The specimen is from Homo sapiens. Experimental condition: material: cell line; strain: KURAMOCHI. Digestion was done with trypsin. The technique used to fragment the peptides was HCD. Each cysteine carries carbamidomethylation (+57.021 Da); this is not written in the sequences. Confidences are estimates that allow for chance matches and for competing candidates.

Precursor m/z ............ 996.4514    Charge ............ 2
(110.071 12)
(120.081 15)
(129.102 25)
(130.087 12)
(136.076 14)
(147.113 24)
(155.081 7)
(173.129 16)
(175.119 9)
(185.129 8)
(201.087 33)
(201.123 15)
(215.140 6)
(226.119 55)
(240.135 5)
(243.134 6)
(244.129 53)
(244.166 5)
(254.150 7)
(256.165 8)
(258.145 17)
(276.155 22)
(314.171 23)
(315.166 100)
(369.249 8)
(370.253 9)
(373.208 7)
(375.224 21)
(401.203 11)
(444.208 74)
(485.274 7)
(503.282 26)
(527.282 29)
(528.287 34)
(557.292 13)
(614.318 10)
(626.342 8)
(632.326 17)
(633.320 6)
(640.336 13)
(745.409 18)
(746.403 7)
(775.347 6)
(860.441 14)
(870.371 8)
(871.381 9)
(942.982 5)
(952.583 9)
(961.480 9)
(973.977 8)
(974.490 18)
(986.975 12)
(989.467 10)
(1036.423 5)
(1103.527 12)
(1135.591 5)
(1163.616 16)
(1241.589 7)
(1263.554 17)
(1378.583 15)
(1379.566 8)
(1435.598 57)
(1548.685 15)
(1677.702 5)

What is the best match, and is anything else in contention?
(carb)-SLAELGDCNEDLEQVEK (confidence 99%)

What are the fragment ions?
y1 at 147.113 | y2 at 276.155 | y3 at 375.224 | y4 at 503.282 | y5 at 632.326 | y6 at 745.409 | y7 at 860.441 | y9 at 1103.527 | y10 at 1263.554 | y11 at 1378.583 | y12 at 1435.598 | y13 at 1548.685 | b2 at 244.129 | b3 at 315.166 | b4 at 444.208 | b5 at 557.292 | b6 at 614.318 | y1-H2O at 129.102 | y1-NH3 at 130.087 | y2-H2O at 258.145 | y4-H2O at 485.274 | b2-H2O at 226.119 | int(LA) at 185.129 | int(AE) at 201.087 | int(EL-CO) at 215.140 | int(EL) at 243.134 | int(LAE) at 314.171

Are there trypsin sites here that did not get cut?
No, none.

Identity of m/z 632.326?
Ion: y5. m/z: 632.326. Corresponds to the last 5 residues (EQVEK), charge 1+.

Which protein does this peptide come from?
Spondin-1 (SPON1, Q9HCB6), residues 643 to 659.